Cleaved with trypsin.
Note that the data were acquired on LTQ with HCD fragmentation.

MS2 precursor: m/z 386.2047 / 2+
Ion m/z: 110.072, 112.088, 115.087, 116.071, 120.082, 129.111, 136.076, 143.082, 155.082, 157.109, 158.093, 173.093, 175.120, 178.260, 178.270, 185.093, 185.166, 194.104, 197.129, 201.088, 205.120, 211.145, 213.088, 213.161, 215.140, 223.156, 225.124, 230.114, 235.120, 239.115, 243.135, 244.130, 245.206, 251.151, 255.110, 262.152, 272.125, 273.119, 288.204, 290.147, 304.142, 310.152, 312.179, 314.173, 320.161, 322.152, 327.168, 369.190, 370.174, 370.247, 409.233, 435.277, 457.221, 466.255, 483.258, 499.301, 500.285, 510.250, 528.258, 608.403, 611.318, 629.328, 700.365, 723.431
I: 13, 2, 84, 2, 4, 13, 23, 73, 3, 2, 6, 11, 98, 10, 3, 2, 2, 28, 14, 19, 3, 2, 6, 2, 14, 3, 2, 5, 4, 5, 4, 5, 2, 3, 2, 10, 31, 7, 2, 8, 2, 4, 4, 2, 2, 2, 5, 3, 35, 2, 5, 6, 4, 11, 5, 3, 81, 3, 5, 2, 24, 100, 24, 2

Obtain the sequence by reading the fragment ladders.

The precursor appears at m/z 386.2047 with charge 2+; its neutral mass is 770.395 Da.

With water plus a proton (19.018) as the starting point, the y ladder from the C-terminus reads:
y1 175.120: +156.102 = R
y2 290.147: +115.027 = D
y4 500.285: +210.138 = a gap that could be L/I + P
y5 629.328: +129.043 = E
y6 700.365: +71.037 = A
MH+ - last y ion: 71.04 = A

b-ion ladder, read starting at the N-terminus, from a single proton (1.007):
b2 143.082: +142.075 = maybe A + A
b3 272.125: +129.043 = E

The steps fix AAE[210.138 Da]DR, where a mass stands for residues that they leave open.

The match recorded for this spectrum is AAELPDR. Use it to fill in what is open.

210.138 Da is LP, whose residues add up to 210.137.
Total: 770.392 Da calculated, 770.395 Da from the precursor.

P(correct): 98%
Interpreted peaks:
m/z 175.120: y1 +R
m/z 290.147: y2 +D
m/z 500.285: y4 +LP
m/z 629.328: y5 +E
m/z 700.365: y6 +A
m/z 143.082: b2 +AA
m/z 272.125: b3 +E
m/z 157.109: y1-H2O
m/z 158.093: y1-NH3
m/z 273.119: y2-NH3
m/z 369.190: y3-H2O
m/z 370.174: y3-NH3
m/z 483.258: y4-NH3
m/z 611.318: y5-H2O
m/z 115.087: a2
m/z 244.130: a3
m/z 173.093: internal AE-CO
m/z 185.093: internal PD-CO
m/z 201.088: internal AE
m/z 211.145: internal LP
m/z 213.088: internal PD
m/z 215.140: internal EL-CO
m/z 225.124: internal EL-H2O
m/z 243.135: internal EL
m/z 314.173: internal AEL
m/z 112.088: R-NH3 immonium
Probably mixed in: HTAFAYGPHR, charge 3, m/z 386.19; its peaks: b2 239.115, b3 310.152, y2 312.179, y3 409.233, b4 457.221, y4 466.255, b5 528.258